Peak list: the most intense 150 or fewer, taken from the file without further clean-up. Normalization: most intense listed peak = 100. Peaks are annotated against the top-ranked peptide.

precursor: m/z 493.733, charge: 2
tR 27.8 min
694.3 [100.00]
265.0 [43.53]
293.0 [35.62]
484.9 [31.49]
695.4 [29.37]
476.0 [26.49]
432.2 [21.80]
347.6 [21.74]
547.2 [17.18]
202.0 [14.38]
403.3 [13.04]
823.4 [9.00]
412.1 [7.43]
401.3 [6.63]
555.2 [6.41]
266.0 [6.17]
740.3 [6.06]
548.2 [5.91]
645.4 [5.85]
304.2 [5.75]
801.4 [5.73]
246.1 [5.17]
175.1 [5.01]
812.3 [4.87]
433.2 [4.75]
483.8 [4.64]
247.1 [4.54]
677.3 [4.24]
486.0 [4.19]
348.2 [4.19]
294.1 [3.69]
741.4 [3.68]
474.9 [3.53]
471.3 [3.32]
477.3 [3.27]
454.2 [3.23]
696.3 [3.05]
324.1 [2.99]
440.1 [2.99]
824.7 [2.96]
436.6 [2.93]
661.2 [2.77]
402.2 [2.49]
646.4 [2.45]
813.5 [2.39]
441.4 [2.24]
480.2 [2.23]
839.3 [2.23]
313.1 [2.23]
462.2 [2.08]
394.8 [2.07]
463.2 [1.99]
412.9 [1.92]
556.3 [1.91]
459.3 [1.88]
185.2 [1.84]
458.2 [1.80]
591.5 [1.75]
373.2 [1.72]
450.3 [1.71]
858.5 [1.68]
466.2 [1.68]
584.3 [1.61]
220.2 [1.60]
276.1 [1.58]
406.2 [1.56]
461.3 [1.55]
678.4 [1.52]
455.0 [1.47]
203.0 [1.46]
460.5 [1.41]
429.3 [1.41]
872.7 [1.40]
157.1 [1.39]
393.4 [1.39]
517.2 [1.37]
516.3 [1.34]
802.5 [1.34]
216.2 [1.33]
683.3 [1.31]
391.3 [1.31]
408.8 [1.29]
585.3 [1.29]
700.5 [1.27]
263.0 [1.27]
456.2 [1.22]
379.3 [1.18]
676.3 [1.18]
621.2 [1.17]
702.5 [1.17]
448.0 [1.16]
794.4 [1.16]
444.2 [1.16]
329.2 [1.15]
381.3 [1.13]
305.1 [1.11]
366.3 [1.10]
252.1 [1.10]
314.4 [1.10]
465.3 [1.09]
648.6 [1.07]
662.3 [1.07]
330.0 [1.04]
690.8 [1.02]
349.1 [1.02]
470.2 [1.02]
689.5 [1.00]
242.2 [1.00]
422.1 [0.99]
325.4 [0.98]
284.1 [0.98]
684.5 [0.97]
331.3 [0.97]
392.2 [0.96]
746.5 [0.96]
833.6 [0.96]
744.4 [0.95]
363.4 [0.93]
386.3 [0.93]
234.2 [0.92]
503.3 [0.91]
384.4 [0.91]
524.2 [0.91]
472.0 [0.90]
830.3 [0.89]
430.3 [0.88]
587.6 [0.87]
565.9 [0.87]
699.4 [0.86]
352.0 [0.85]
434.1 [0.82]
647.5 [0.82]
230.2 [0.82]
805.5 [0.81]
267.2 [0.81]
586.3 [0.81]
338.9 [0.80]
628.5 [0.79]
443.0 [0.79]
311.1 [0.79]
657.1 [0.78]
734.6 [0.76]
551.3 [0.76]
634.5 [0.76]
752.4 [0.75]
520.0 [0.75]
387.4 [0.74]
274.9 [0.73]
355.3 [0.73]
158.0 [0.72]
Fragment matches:
- 694.3: y5
- 265.0: a2
- 293.0: b2
- 484.9: parent-H2O++
- 695.4: y5 M+1
- 432.2: y3
- 347.6: y5++
- 547.2: y4
- 403.3: y6-H2O++
- 823.4: y6
- 412.1: a3
- 555.2: b4
- 548.2: y4 M+1
- 304.2: y2
- 175.1: y1
- 812.3: b6
- 433.2: y3 M+1
- 677.3: y5-NH3
- 440.1: b3
- 813.5: b6 M+1
- 556.3: b4 M+1
- 678.4: y5-NH3 M+1
Proposed peptide: YEFDKER - near certain
PTMs: none
Calculated mass: 985.4505 Da
Protein match: Inorganic pyrophosphatase (ppa, A0A7V9Z377)
Position in protein: 22-28

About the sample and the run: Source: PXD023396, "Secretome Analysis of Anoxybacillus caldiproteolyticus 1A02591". The material is from Thermaerobacillus caldiproteolyticus. Experimental condition: strain: 1A02591; material: culture supernatant (secretome); medium: casein medium (0.3% casein, 0.2% yeast extract, artificial seawater, pH 7.5); time: 12 h growth at 55°C; extract: TCA/acetone precipitated proteins, trypsin digest; genome: JAEILW000000000. The peptides result from digestion with trypsin. The instrument was LTQ Orbitrap Elite, and the fragmentation method was CID. Low-resolution MS/MS; allow 0.5 m/z on fragment masses.